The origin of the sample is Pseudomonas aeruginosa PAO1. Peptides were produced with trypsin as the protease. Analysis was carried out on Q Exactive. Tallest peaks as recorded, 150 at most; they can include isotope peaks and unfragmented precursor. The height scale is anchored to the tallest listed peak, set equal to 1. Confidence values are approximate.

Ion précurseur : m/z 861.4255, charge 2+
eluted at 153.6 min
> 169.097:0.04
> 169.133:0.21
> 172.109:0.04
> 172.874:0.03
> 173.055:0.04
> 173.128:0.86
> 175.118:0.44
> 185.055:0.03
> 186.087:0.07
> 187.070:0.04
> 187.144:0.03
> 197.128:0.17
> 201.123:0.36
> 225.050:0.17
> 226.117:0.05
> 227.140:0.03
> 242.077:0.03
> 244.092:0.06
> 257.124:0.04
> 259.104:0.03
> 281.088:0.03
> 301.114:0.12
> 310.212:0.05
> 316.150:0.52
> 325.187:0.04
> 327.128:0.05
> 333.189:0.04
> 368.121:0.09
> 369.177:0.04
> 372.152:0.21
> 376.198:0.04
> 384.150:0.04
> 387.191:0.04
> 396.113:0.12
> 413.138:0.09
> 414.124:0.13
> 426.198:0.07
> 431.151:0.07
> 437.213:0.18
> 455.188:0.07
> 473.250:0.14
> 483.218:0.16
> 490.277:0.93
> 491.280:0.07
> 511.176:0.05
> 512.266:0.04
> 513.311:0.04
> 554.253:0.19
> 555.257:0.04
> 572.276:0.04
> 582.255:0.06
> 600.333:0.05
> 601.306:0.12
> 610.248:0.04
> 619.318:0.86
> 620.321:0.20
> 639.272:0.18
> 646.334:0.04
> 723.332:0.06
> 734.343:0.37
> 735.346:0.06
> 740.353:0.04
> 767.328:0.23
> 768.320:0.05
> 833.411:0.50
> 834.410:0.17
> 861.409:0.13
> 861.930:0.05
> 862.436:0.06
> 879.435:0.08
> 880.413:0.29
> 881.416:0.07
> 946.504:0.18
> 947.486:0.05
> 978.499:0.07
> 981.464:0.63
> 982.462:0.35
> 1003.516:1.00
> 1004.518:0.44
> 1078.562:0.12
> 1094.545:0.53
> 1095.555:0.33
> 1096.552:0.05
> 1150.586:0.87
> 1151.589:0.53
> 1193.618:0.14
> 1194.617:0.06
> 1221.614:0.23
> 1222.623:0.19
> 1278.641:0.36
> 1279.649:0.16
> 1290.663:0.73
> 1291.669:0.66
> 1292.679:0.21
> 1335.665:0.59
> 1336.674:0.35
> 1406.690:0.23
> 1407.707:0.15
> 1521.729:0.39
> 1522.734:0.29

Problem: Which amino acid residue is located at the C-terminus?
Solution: R, arginine.

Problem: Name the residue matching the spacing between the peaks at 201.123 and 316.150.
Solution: They sit 115.027 apart, and that matches aspartate (D) (residue mass 115.027).

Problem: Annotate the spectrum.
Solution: 1003.516 -> y9, 490.277 -> y4, 1150.586 -> y10, 619.318 -> y5, 173.128 -> a2, 1335.665 -> y13, 1151.589 -> y10 iso1, 316.150 -> b3, 833.411 -> y7, 175.118 -> y1, 1004.518 -> y9 iso1, 1521.729 -> y15, 734.343 -> y6, 1278.641 -> y12, 201.123 -> b2, 1336.674 -> y13 iso1, 1522.734 -> y15 iso1, 1221.614 -> y11, 1406.690 -> y14, 620.321 -> y5 iso1, 554.253 -> b7-18, 1222.623 -> y11 iso1, 946.504 -> y8, 834.410 -> y7 iso1, 1279.649 -> y12 iso1, 483.218 -> b6-18, 473.250 -> y4-17, 601.306 -> y5-18, 301.114 -> int(DAGG), 186.087 -> int(AGG), 491.280 -> y4 iso1, 426.198 -> b5-18, 735.346 -> y6 iso1, 244.092 -> int(DAG), 169.097 -> int(PA), 187.070 -> int(DA), 369.177 -> b4-18, 555.257 -> b7-18 iso1, 387.191 -> b4, 257.124 -> int(AGGA), 376.198 -> y3-17

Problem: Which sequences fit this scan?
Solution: TVDAGGAFGLVDEPAFR
Confidence in the match: confident
Probable second peptide in the scan: DGSGNPVLTLQSDFDR, 2+, precursor 860.91. Ions: 173.055 -> b2, 431.151 -> b5, 437.213 -> y3, 639.272 -> y5, 740.353 -> b8, 767.328 -> y6, 880.413 -> y7, 981.464 -> y8, 1094.545 -> y9, 1193.618 -> y10, 1290.663 -> y11